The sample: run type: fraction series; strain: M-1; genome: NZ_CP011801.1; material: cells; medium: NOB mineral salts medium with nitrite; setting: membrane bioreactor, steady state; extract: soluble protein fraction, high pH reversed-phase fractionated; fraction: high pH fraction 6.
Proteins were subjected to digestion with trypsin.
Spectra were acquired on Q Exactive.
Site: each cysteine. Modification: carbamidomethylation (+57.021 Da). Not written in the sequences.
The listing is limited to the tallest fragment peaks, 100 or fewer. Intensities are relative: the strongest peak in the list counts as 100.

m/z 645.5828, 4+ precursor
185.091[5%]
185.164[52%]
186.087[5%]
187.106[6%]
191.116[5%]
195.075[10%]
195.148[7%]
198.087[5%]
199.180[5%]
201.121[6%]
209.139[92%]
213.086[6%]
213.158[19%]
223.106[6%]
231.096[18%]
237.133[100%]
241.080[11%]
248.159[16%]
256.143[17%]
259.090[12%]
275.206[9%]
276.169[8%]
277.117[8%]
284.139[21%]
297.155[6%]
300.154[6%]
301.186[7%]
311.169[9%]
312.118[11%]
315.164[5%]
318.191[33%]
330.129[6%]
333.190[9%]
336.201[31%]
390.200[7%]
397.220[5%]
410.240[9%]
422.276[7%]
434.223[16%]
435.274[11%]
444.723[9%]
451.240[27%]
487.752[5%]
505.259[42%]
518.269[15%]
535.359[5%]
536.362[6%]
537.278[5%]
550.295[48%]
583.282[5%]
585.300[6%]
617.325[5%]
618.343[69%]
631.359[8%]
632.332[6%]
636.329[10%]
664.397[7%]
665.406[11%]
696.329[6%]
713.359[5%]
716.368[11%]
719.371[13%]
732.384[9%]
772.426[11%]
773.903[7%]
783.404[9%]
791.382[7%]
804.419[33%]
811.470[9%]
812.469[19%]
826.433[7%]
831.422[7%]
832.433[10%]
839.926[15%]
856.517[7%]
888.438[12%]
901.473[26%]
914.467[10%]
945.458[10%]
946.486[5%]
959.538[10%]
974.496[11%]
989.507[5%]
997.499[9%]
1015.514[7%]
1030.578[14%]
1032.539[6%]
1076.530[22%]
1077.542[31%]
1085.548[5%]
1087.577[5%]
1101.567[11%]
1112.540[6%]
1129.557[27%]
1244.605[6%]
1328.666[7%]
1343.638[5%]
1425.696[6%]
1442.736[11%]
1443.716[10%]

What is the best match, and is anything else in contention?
{"HVVVDPSLYRPAETNPWLADATK": "very high"}

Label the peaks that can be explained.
{"248.159": "y2", "434.223": "y4", "505.259": "y5", "618.343": "y6", "804.419": "y7", "901.473": "y8", "451.240": "y8^2+", "1015.514": "y9", "237.133": "b2", "336.201": "b3", "435.274": "b4", "550.295": "b5", "732.384": "b13^2+", "839.926": "b15^2+", "301.186": "y3-H2O", "997.499": "y9-H2O", "914.467": "y16-H2O^2+", "318.191": "b3-H2O", "716.368": "b7-H2O", "773.903": "b14-H2O^2+", "209.139": "a2", "185.091": "internal-PS", "201.121": "internal-SL", "213.086": "internal-DP", "231.096": "internal-ET", "256.143": "internal-PW-CO", "284.139": "internal-PW", "300.154": "internal-LAD", "397.220": "internal-PWL", "583.282": "internal-PWLAD"}

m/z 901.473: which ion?
At m/z 901.473: y8, corresponding to the last 8 residues (PWLADATK), charge 1+.

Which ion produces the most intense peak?
What appears at m/z 237.133 is b2, namely the first 2 residues (HV), charge 1+.

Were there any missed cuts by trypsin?
It has none.